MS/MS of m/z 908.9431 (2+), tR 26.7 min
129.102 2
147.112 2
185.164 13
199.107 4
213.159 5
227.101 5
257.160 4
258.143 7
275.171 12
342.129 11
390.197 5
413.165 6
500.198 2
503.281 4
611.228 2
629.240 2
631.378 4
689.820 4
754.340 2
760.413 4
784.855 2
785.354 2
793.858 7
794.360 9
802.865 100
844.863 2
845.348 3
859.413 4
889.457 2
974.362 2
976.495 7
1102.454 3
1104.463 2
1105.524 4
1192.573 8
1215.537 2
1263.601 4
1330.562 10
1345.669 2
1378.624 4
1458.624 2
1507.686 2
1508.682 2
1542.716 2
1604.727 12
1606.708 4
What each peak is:
m/z 147.112: y1 +K
m/z 275.171: y2 +Q
m/z 390.197: y3 +D
m/z 503.281: y4 +L
m/z 631.378: y5 +K
m/z 760.413: y6 +E
m/z 889.457: y7 +E
m/z 976.495: y8 +S
m/z 1105.524: y9 +E
m/z 1192.573: y10 +S
m/z 1263.601: y11 +A
m/z 1378.624: y12 +D
m/z 689.820: y12++
m/z 1507.686: y13 +E
m/z 754.340: y13++
m/z 1604.727: y14 +P
m/z 802.865: y14++
m/z 859.413: y15++ +I
m/z 213.159: b2 +VI
m/z 1542.716: b14
m/z 129.102: y1-H2O
m/z 257.160: y2-H2O
m/z 258.143: y2-NH3
m/z 793.858: y14-H2O++
m/z 794.360: y14-NH3++
m/z 185.164: a2
m/z 199.107: internal-PE-CO
m/z 227.101: internal-PE
m/z 342.129: internal-PED
m/z 413.165: internal-PEDA
m/z 500.198: internal-PEDAS
m/z 629.240: internal-PEDASE
m/z 1508.682: y13 isotope
Candidates, best first:
- VIPEDASESEEKLDQK, high
Modified residues: none; Calculated mass: 1815.8738 Da; Error: -1.2 ppm; Explained intensity: 88%; Bonds covered: 15 of 15; From protein: Activity-dependent neuroprotector homeobox protein (ADNP, Q9H2P0)

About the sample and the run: Source species: Homo sapiens. Enzyme used for proteolysis: trypsin. These are HCD spectra.